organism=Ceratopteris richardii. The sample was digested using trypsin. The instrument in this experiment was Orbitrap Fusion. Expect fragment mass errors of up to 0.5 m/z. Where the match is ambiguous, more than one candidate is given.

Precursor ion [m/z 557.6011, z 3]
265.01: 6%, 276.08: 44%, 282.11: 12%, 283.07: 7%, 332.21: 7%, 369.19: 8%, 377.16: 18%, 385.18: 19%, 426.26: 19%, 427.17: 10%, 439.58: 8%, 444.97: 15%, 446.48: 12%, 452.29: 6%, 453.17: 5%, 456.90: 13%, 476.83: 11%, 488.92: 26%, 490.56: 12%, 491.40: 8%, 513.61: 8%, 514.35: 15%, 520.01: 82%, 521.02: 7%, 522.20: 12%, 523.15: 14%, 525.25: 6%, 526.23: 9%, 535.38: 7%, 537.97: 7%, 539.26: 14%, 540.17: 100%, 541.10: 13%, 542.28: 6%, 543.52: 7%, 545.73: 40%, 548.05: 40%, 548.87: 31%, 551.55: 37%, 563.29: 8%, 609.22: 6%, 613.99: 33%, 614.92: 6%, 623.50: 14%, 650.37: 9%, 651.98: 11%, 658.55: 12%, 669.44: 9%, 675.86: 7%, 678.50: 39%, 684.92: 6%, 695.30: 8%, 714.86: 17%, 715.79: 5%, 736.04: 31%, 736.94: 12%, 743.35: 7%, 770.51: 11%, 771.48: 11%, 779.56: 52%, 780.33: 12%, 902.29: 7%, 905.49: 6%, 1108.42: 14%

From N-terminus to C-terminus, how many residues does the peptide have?
Length: 15 residues.

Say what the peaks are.
y(3)+ +PPR 369.19
y(4)+ +G 426.26
y(5)+ +H 563.29
y(5)++ 282.11
y(8)+ +QVD 905.49
y(9)++ +A 488.92
y(11)++ +LH 613.99
y(13)++ +DE 736.04
y(14)++ +S 779.56
y(14)+++ 520.01
b(6)+ 695.30
b(10)+ 1108.42
b(11)++ +H 623.50
b(12)++ +G 651.98
y(12)-H2O++ 669.44
y(14)-H2O++ 770.51
b(5)-H2O+ 540.17
b(10)-H2O++ 545.73
b(4)+ or y(8)-NH3++ 444.97
y(12)++ or y(6)+ 678.50
p-H2O+++ 551.55
b(5)-H2O+ isotope 541.10

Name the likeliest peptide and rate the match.
* (ac)-ASDELHAQVDHGPPR	99%

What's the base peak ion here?
The signal at m/z 540.17 corresponds to b(5)-H2O+, namely the first 5 residues (ASDEL), charge 1+ after loss of water.

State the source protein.
Glycosyltransferase (KP509_16G034700, A0A8T2SXX2), residues 2 to 16.